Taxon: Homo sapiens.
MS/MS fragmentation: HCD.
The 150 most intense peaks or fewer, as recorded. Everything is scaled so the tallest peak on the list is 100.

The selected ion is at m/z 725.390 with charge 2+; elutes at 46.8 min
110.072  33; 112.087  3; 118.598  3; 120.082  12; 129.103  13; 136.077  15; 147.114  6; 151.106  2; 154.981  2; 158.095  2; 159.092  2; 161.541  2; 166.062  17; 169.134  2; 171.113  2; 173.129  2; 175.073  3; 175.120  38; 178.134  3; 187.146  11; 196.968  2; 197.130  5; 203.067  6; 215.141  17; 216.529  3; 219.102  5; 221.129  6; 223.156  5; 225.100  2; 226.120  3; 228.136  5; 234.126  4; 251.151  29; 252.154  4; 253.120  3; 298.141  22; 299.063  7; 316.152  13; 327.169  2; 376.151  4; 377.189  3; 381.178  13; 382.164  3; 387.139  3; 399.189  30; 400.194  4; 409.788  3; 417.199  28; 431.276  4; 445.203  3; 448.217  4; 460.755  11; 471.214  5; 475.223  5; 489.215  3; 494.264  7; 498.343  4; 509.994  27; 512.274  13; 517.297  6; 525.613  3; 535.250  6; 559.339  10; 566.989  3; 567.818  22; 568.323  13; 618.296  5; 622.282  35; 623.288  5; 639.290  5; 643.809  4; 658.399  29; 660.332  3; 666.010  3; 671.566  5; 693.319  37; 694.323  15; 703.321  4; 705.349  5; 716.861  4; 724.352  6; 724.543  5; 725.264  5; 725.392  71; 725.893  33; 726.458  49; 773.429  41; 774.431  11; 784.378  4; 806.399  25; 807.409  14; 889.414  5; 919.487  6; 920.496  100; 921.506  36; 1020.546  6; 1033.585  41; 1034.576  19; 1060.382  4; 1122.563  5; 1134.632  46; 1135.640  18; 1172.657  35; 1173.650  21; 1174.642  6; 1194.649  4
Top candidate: DSITLFDVQQKR (confidence 99%)
Modified residues: none | Molecular formula: C63H104N18O21 | Calculated monoisotopic mass: 1448.7623 Da | Bond coverage: 9 of 11 | From protein: Coatomer subunit alpha (COPA, P53621) | Location: 470-481 | Protein's organism: Homo sapiens | Neutral mass: 1448.765 Da | Order not fixed by the main ion series: D1-S2, Q10-K11
Ions assigned: y1 at 175.120, y3 at 431.276, y4 at 559.339, y5 at 658.399, y6 at 773.429, y7 at 920.496, y7++ at 460.755, y8 at 1033.585, y8++ at 517.297, y9 at 1134.632, y9++ at 567.818, b2 at 203.067, b3 at 316.152, b4 at 417.199, y1-NH3 at 158.095, b3-H2O at 298.141, b4-H2O at 399.189, b5-H2O at 512.274, a2 at 175.073, precursor++ at 725.392, int(IT-CO) at 187.146, int(IT-H2O) at 197.130, int(IT) at 215.141, int(VQ) at 228.136, immonium R-NH3 at 112.087, immonium F at 120.082, b4-H2O 13C at 400.194, y9++ 13C at 568.323, precursor++ 13C at 725.893, y6 13C at 774.431, y7 13C at 921.506, y9 13C at 1135.640